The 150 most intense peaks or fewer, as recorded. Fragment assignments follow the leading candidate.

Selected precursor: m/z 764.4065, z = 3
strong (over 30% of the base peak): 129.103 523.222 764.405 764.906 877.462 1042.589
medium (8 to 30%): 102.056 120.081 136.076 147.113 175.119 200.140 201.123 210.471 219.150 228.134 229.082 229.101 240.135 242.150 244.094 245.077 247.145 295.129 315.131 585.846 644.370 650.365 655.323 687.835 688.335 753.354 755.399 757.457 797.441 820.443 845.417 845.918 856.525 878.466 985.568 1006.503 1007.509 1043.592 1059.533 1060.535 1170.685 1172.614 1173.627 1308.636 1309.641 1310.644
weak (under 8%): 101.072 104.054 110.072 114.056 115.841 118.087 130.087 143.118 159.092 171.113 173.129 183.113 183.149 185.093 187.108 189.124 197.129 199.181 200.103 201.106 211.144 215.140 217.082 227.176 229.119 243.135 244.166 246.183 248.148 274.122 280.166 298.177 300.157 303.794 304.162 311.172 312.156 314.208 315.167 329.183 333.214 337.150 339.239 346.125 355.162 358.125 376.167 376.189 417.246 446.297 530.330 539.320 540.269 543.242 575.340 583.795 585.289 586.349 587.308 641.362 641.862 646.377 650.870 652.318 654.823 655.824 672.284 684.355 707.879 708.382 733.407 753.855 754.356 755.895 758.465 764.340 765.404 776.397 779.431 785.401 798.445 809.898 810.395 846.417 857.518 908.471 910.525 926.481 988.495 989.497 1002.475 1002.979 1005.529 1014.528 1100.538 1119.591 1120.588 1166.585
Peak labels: {"102.06": "immonium E", "120.08": "immonium F", "129.10": "y1-H2O", "130.09": "y1-NH3", "147.11": "y1", "215.14": "y4-NH3²⁺", "219.15": "a2", "246.18": "y2", "247.15": "b2", "248.15": "b2 M+1", "300.16": "int. IEG", "333.21": "y3", "339.24": "int. PLK", "346.13": "int. DTE", "376.19": "b3", "446.30": "y4", "575.34": "y5", "646.38": "y6", "684.36": "int. PLKDTE", "707.88": "b12²⁺", "708.38": "b12²⁺ M+1", "733.41": "y7", "764.41": "p³⁺", "820.44": "y8", "877.46": "y9", "878.47": "y9 M+1", "988.50": "y10-H2O", "989.50": "y10-H2O M+1", "1006.50": "y10", "1007.51": "y10 M+1", "1059.53": "b9", "1060.54": "b9 M+1", "1119.59": "y11", "1120.59": "y11 M+1", "1172.61": "b10", "1173.63": "b10 M+1"}
Potential peptides:
#1 FVEPLKDTELIEGSSAELSVK (prob. 0.99)
Formula: C102H167N23O36 | Precursor error: +1.4 ppm | Bonds covered: 14 of 20 | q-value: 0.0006

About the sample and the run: The sample analysed here came from Actinia fragacea. Recorded for this sample: extract: SDT buffer protein extract, trypsin digest. The digestion used trypsin. Mass spectrometer: Q Exactive HF. Fragmentation method: HCD.